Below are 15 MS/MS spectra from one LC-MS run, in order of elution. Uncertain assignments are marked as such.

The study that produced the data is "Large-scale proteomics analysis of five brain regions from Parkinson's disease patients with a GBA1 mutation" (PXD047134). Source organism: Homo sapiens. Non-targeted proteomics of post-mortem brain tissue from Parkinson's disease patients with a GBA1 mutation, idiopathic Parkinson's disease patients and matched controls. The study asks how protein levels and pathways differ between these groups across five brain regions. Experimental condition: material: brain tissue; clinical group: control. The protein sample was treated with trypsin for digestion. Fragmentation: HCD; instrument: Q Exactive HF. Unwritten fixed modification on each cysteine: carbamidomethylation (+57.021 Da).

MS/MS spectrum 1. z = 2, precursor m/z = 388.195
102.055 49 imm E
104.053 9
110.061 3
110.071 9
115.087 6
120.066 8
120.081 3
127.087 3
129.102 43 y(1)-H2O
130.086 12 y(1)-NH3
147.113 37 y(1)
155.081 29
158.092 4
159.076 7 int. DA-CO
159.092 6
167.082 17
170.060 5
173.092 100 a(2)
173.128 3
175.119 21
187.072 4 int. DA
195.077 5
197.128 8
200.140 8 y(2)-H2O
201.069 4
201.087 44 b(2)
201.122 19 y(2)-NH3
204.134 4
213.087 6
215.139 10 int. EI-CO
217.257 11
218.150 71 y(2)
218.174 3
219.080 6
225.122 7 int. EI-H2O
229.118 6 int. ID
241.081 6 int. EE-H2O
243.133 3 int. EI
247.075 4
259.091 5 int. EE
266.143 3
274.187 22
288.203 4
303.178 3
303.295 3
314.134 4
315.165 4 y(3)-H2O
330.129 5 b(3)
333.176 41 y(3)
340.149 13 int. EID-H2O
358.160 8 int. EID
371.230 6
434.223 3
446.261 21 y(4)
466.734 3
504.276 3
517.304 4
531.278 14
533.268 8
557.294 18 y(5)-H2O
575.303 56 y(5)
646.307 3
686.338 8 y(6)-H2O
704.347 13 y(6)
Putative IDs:
* AEEIDAK - 0.95
Modifications: none | Intensity explained: 70% | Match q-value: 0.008

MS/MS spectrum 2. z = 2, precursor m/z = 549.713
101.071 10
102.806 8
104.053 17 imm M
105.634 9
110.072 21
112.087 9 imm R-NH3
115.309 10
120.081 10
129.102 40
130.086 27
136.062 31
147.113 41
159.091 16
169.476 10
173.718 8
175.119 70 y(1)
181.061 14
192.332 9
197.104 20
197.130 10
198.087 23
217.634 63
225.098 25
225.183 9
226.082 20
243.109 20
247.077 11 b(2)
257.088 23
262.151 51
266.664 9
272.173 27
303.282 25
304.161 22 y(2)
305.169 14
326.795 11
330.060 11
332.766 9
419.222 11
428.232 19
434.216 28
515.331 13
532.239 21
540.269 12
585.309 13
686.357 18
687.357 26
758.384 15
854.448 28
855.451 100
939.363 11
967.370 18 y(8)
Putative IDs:
* MDACSTEER - 0.50
* something else - 0.50

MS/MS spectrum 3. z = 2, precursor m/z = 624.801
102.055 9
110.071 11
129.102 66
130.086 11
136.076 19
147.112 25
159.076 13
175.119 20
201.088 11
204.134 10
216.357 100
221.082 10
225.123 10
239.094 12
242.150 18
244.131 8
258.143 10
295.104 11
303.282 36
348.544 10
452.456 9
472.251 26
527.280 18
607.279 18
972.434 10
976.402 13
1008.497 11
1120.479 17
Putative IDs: none found

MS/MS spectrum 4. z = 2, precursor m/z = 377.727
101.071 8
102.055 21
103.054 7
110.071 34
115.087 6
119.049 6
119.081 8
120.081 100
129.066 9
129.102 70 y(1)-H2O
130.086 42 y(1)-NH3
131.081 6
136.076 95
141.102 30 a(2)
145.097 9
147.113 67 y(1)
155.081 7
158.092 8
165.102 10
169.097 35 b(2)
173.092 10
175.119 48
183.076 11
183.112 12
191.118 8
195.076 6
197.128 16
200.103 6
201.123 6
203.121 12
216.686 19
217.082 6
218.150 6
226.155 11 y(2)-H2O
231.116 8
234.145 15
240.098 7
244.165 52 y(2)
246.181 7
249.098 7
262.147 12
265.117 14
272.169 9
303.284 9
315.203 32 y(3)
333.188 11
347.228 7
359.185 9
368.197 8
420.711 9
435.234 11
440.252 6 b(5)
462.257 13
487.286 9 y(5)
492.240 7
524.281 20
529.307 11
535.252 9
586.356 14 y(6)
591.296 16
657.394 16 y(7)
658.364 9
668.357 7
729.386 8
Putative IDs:
* PAVTAAPK - 0.85
* something else - 0.15
Modifications: none | Intensity explained: 34%

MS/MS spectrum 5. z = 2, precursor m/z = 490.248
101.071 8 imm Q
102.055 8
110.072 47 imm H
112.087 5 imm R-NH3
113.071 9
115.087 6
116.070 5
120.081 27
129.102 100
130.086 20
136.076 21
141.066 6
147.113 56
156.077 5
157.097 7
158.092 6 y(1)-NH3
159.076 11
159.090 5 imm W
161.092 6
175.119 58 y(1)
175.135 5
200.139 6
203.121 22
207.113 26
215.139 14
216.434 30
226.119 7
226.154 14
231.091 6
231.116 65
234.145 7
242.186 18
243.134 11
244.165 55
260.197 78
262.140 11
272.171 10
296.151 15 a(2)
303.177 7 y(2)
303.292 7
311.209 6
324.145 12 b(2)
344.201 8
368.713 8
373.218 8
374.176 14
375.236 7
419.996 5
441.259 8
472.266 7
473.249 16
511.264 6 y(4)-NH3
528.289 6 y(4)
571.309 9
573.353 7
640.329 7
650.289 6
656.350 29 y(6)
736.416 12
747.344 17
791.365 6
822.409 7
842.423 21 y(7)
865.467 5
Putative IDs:
* HWGAPQQR - 0.80
* something else - 0.20

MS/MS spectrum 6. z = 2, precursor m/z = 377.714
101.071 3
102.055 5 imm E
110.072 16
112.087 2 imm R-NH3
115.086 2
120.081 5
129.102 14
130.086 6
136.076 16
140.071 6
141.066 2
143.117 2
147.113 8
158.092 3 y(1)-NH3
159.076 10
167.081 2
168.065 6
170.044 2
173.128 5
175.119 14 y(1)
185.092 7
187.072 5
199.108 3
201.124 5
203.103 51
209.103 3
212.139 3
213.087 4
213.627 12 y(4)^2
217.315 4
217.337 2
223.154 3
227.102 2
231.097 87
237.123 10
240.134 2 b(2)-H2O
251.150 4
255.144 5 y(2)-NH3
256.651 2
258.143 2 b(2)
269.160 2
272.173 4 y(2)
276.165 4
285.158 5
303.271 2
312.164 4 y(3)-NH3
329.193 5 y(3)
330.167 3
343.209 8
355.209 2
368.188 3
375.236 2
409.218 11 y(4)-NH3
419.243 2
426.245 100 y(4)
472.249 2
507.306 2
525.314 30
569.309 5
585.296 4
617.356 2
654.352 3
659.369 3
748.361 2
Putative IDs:
* KEAPGPR - 0.85
* something else - 0.15
Modifications: none | Intensity explained: 31% | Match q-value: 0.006 | Protein match: Atrophin-1 (ATN1, P54259) | Taxon: Homo sapiens

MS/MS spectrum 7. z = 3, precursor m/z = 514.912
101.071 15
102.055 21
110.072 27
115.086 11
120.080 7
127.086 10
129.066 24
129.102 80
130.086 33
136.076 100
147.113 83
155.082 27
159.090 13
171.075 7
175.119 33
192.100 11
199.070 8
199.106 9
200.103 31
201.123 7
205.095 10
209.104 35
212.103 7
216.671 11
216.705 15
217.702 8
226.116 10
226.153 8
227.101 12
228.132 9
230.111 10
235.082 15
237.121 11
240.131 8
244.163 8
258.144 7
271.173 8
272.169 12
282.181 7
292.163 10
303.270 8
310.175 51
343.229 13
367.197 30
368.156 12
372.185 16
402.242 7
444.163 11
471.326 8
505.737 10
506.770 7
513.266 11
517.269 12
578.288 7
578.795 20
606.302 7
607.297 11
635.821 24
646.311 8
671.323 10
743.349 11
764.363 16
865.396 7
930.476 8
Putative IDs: no peptide assigned

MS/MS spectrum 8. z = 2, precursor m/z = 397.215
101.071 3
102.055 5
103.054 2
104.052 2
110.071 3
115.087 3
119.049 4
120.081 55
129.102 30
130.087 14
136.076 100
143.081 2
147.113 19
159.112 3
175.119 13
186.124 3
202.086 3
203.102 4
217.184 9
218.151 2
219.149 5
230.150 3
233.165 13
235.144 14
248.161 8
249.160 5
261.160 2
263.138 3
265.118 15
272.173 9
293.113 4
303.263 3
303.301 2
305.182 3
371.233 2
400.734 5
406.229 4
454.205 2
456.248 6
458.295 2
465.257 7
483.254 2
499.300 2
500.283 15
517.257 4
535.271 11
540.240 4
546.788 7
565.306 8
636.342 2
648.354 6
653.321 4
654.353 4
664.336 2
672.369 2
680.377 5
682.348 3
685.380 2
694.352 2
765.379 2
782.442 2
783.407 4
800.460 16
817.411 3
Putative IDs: unassigned

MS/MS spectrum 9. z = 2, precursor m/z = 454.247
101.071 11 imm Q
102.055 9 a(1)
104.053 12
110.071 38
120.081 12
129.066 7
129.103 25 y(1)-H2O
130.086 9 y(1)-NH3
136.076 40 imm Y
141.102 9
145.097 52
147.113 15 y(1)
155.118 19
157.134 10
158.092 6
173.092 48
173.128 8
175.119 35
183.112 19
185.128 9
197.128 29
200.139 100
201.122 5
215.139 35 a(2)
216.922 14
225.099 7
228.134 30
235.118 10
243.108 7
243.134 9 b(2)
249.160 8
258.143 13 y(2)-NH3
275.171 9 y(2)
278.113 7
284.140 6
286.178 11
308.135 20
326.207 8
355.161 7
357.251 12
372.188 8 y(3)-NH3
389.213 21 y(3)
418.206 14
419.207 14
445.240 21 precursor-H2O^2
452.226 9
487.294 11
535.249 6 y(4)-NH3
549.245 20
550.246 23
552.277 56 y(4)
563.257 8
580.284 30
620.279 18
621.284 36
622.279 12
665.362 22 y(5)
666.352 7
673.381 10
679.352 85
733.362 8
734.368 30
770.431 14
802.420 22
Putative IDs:
* ELIYNQK - 0.90
Modifications: none | Intensity explained: 25%

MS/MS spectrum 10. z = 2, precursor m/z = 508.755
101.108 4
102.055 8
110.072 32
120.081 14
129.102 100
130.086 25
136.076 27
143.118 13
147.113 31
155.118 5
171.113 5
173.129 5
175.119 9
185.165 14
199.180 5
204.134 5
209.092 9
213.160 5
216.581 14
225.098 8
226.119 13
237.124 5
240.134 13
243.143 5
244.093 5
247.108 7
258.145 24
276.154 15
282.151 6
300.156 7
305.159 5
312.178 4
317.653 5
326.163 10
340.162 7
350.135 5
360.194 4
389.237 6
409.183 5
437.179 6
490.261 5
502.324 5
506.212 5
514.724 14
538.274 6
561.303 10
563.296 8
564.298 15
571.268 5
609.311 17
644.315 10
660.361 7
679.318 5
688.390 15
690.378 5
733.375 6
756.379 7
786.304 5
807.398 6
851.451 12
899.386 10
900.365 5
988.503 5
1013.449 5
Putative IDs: unidentified

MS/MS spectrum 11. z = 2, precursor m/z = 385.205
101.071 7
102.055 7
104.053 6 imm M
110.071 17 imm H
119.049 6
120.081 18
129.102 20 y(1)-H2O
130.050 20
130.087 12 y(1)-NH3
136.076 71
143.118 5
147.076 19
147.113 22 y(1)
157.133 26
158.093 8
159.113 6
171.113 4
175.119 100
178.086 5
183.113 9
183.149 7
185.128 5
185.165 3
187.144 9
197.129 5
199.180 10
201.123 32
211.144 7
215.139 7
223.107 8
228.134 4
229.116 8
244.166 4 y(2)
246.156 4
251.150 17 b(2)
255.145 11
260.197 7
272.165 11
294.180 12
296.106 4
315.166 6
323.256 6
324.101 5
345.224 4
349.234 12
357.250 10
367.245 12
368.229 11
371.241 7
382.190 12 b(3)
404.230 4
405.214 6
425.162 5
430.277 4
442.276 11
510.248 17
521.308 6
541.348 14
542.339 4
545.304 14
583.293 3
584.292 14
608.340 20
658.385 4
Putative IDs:
* IHMSGPK - 0.30
* something else - 0.70

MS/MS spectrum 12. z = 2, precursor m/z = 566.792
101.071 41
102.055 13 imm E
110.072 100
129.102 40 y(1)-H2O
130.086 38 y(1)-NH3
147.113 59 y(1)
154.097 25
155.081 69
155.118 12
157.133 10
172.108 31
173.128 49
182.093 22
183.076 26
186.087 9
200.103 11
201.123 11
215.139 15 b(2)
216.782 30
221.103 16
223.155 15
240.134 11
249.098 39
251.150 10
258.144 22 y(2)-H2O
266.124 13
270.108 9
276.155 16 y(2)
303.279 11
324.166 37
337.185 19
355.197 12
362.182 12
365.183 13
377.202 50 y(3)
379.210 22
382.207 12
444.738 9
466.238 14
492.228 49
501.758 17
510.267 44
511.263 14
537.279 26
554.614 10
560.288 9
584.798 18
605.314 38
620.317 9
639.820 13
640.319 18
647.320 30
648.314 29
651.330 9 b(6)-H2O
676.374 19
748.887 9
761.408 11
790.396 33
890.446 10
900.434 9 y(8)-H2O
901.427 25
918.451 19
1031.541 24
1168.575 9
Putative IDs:
* TLEEPVSTEK - 0.85
* something else - 0.15
Modifications: none | Intensity explained: 18% | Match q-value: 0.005 | Protein match: Protein SCAF11 (SCAF11, Q99590) | Taxon: Homo sapiens
Likely co-fragmented peptide: QASIQHIQNAIDTEK (3+, m/z 565.96): b(2) 200.10, y(4) 492.23, y(5) 605.31, y(7) 790.40, y(8) 918.45, y(9) 1031.54

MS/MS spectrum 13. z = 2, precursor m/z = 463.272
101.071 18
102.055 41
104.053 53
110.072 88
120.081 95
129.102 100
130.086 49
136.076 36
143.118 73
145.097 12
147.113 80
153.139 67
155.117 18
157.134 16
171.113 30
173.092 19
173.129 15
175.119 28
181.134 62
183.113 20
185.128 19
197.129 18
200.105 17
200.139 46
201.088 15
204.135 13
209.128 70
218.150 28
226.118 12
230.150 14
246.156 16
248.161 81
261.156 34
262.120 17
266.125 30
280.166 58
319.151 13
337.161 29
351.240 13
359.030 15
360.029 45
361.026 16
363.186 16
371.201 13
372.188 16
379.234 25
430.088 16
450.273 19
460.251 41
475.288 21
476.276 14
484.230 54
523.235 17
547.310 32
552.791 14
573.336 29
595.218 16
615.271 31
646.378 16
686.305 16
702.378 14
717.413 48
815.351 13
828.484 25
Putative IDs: unassigned

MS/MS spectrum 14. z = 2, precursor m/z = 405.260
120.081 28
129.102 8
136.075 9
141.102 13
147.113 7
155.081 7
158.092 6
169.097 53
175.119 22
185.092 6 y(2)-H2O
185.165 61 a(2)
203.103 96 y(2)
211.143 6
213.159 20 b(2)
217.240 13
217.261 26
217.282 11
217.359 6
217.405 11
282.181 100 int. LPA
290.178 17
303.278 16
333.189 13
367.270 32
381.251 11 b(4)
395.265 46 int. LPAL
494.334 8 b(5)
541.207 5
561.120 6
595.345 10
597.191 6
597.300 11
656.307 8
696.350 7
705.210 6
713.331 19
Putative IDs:
* VLPALLPS - 0.75
* something else - 0.25

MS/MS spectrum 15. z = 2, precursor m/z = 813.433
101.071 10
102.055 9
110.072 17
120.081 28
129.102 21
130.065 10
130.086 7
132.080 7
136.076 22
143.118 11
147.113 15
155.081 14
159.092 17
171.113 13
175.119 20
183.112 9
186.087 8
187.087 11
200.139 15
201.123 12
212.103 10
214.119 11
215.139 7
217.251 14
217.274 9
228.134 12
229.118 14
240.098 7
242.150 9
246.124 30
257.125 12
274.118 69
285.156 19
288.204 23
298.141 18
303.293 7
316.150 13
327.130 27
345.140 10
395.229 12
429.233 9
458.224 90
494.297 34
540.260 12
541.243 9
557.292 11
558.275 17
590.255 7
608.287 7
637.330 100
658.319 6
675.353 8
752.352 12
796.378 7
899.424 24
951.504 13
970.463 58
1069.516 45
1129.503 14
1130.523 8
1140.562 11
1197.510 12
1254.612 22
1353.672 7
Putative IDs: unidentified
Seems to contain ions of: SWVNAVAFDPYTTR (2+, m/z 813.90): y(1) 175.12, b(2) 274.12, y(5) 637.33, y(6) 752.35, y(7) 899.42, y(8) 970.46, y(10) 1140.56, y(11) 1254.61, y(12) 1353.67